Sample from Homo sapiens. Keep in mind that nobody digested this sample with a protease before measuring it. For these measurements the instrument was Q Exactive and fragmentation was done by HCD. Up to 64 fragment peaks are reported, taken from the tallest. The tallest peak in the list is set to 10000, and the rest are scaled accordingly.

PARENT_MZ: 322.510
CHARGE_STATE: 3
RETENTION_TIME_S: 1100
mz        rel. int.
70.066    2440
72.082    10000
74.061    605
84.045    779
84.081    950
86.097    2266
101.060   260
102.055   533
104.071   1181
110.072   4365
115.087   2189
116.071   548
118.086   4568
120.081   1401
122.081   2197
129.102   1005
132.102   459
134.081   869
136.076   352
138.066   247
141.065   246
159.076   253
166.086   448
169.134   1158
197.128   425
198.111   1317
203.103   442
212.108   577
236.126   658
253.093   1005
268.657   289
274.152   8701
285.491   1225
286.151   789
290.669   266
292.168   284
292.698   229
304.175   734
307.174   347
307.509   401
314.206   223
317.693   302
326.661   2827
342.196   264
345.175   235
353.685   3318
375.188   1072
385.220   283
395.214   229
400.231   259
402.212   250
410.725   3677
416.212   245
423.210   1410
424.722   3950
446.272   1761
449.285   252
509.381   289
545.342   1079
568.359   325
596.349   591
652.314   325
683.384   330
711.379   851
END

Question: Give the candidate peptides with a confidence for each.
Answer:
- HDKRDPVV [very likely, 95%]

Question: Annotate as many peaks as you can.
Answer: {"y1": 118.086, "y3": 314.206, "b2": 253.093, "b5": 652.314, "b5++": 326.661, "b6++": 375.188, "b7++": 424.722, "b7-NH3++": 416.212, "int(DKR)": 400.231, "P immonium": 70.066, "V immonium": 72.082, "K-NH3 immonium": 84.081, "H immonium": 110.072}

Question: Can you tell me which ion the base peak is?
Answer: m/z 72.082 corresponds to V immonium, i.e. the immonium ion of valine.

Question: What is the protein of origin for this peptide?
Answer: Vacuolar protein sorting-associated protein VTA1 homolog (VTA1, Q9NP79), residues 27 to 34.